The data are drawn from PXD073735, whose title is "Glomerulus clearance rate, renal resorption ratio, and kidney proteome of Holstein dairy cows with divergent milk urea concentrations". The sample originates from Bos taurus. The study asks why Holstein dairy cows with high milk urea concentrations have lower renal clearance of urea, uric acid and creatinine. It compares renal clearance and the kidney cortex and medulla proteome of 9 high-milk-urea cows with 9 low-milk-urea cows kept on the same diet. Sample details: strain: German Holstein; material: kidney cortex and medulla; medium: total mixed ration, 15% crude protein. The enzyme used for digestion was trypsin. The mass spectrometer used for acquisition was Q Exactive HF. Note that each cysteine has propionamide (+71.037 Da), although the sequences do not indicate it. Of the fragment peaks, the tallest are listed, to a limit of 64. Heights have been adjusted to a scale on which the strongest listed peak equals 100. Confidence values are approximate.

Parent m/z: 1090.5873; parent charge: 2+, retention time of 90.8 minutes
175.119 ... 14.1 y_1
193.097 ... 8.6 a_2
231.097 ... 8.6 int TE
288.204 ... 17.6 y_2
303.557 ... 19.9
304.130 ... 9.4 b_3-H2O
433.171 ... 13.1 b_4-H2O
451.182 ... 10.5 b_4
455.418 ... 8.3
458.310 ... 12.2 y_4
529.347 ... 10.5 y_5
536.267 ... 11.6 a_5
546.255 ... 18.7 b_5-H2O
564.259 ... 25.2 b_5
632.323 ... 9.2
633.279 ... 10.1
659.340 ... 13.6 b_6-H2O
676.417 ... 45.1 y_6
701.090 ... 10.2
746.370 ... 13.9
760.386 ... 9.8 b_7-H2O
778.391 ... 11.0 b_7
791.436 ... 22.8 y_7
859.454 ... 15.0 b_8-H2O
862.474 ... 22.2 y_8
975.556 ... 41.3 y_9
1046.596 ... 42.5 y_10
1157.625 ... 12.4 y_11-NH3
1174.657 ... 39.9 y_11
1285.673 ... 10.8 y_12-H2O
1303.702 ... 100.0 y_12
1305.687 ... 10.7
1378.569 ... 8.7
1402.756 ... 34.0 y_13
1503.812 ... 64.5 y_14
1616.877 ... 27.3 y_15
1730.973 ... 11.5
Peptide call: GYTELLTVEQALADFAGLLR
ID confidence: 0.99
Modifications: none; Mass error: +3.5 ppm; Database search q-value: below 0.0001; Protein: Dipeptidyl peptidase 2 (DPP7, A0AAF6DLP3); Organism: Bos taurus